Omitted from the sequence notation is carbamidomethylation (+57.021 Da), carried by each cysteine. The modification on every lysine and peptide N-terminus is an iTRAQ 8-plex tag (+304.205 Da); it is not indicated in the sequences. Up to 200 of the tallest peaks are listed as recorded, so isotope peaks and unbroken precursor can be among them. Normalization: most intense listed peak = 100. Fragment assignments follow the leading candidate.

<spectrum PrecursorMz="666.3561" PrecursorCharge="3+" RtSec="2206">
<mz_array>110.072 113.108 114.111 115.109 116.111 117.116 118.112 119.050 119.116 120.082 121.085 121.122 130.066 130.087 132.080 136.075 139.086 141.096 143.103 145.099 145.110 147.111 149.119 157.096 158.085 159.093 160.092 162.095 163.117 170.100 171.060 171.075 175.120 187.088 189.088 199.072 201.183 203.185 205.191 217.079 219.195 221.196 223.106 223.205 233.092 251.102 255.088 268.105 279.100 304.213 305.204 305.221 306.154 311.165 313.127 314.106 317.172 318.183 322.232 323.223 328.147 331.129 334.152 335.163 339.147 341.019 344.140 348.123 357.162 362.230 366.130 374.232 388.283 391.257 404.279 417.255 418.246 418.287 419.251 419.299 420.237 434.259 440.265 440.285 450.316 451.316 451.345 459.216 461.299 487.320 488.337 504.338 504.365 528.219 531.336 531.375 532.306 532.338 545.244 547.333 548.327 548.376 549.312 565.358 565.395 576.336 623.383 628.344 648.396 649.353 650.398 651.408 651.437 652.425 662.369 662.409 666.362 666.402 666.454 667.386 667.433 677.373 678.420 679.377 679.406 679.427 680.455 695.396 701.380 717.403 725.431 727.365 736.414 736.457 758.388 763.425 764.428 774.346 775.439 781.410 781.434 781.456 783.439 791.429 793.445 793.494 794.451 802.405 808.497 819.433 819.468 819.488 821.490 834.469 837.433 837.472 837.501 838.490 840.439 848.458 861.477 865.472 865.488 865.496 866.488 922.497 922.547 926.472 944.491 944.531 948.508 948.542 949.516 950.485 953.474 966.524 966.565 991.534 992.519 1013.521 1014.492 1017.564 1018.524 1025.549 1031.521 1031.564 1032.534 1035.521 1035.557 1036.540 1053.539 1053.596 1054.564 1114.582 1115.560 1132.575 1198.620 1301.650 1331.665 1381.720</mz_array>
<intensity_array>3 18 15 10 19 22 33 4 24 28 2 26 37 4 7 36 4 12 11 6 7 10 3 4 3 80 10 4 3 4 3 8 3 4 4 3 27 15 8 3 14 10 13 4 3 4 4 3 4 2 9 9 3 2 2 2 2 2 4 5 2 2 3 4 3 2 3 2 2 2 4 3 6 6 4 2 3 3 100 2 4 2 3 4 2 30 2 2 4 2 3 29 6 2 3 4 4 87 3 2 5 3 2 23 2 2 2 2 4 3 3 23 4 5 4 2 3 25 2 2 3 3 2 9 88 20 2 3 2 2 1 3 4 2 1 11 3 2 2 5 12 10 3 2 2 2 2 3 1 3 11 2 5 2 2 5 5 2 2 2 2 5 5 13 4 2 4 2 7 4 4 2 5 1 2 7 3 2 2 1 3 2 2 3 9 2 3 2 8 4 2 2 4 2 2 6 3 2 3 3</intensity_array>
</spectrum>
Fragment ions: 113.108 -> reporter, 114.111 -> reporter, 115.109 -> reporter, 116.111 -> reporter, 117.116 -> reporter, 118.112 -> reporter, 119.116 -> reporter, 121.122 -> reporter, 136.075 -> imm. Y, 159.093 -> imm. W, 171.075 -> int(TS-H2O), 189.088 -> int(TS), 199.072 -> int(DT-H2O), 217.079 -> int(DT), 223.106 -> int(SY-CO), 233.092 -> int(SY-H2O), 251.102 -> int(SY), 334.152 -> int(FW), 366.130 -> int(SYD), 391.257 -> a1, 419.251 -> b1, 451.316 -> y1, 504.338 -> a2, 532.338 -> b2, 548.327 -> y2-NH3, 565.358 -> y2, 648.396 -> y3-H2O, 651.408 -> a3, 662.369 -> b3-NH3, 679.406 -> b3, 763.425 -> y4-H2O, 764.428 -> y4-H2O iso1, 781.434 -> y4, 848.458 -> b4-NH3, 865.488 -> b4, 866.488 -> b4 iso1, 926.472 -> y5-H2O, 944.491 -> y5, 948.508 -> b5-H2O, 949.516 -> b5-NH3, 966.524 -> b5, 1013.521 -> y6-H2O, 1014.492 -> y6-NH3, 1031.521 -> y6, 1035.557 -> b6-H2O, 1036.540 -> b6-NH3, 1114.582 -> y7-H2O, 1115.560 -> y7-NH3, 1132.575 -> y7, 1198.620 -> b7-H2O, 1301.650 -> y8-NH3, 1331.665 -> b8
Top candidate: NLFWTSYDTNK
P(correct): 0.99
Share of listed intensity explained: 55% | Bond coverage: 10 of 10 | From protein: Prolow-density lipoprotein receptor-related protein 1 (Lrp1, Q91ZX7) | Taxon: Mus musculus | Neutral mass: 1996.046 Da | Residues the ladder does not order: none

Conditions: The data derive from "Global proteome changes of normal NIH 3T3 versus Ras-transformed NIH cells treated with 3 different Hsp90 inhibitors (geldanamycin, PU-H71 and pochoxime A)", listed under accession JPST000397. Sample organism: Mus musculus. Cell pellets after 24 h inhibitor or DMSO treatment; tryptic digestion, iTRAQ 8-plex labelling, peptide fractionation, LC-MS/MS on TripleTOF 5600, quantification with ProteinPilot. The sample: material: cultured fibroblast cells; time: 24 h treatment; medium: DMEM with 10% fetal bovine serum; mixed in run: normal NIH-3T3 and Ras-transformed NIH-3T3 cells treated with vehicle (DMSO), geldanamycin, PU-H71 or pochoxime A. Proteolysis: trypsin. Instrument: TripleTOF 5600.